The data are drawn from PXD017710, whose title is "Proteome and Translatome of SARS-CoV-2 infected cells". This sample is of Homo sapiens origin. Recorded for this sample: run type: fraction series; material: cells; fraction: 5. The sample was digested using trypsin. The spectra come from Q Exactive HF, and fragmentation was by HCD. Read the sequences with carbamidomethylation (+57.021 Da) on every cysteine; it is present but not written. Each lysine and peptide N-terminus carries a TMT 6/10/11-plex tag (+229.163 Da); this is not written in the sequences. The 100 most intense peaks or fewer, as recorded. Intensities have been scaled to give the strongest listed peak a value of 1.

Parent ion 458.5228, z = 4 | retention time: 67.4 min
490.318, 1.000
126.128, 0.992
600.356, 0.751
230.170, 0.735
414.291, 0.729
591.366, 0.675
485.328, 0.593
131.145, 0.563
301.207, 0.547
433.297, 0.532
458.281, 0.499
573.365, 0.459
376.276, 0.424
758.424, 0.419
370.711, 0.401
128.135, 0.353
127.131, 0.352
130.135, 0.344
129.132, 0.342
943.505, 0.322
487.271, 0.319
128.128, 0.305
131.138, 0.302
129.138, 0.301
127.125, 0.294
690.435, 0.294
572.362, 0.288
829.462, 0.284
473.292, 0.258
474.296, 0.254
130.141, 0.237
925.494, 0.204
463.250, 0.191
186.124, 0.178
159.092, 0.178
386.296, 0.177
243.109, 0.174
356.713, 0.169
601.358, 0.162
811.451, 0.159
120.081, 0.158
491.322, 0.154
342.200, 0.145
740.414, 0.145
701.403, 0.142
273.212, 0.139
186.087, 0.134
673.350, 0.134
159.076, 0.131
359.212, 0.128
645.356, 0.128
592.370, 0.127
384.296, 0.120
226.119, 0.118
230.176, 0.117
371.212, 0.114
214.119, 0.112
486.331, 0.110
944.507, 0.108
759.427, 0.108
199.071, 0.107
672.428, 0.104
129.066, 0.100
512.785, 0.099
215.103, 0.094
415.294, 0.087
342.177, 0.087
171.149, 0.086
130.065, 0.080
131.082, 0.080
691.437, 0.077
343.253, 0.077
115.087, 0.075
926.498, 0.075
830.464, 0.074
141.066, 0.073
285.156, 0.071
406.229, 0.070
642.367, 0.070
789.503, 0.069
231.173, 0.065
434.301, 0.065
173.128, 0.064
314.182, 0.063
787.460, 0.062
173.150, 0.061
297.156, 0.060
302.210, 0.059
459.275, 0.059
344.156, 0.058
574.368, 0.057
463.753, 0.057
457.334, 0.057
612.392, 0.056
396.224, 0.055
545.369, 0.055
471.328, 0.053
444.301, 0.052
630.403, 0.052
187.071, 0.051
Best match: AIADTGANVVVTGGK (99%)
Calculated mass: 1830.0617 Da
Mass error: +0.2 ppm
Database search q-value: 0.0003
From protein: T-complex protein 1 subunit theta (CCT8, P50990)
Taxon: Homo sapiens
Neutral mass: 1830.062 Da
Residues the ladder does not order: none
Fragment ions: 126.128 is reporter; 127.125 is reporter; 127.131 is reporter; 128.128 is reporter; 128.135 is reporter; 129.066 is GA internal; 129.132 is reporter; 129.138 is reporter; 130.135 is reporter; 130.141 is reporter; 131.082 is TG-CO internal; 131.138 is reporter; 131.145 is reporter; 141.066 is TG-H2O internal; 159.076 is TG internal; 186.087 is AN internal; 186.124 is NV-CO internal; 187.071 is AD internal; 214.119 is NV internal; 230.170 is intact tag; 231.173 is intact tag iso1; 243.109 is GAN internal; 273.212 is a1; 285.156 is ANV internal; 301.207 is b1; 302.210 is b1 iso1; 342.177 is GANV internal; 344.156 is TGAN internal; 376.276 is y1; 386.296 is a2; 414.291 is b2; 415.294 is b2 iso1; 433.297 is y2; 434.301 is y2 iso1; 473.292 is y3-NH3; 485.328 is b3; 486.331 is b3 iso1; 490.318 is y3; 491.322 is y3 iso1; 572.362 is a4; 591.366 is y4; 592.370 is y4 iso1; 600.356 is b4; 601.358 is b4 iso1; 672.428 is y5-H2O; 690.435 is y5; 691.437 is y5 iso1; 701.403 is b5; 740.414 is b6-H2O; 758.424 is b6; 759.427 is b6 iso1; 789.503 is y6; 811.451 is b7-H2O; 829.462 is b7; 830.464 is b7 iso1; 925.494 is b8-H2O; 926.498 is b8-H2O iso1; 943.505 is b8; 944.507 is b8 iso1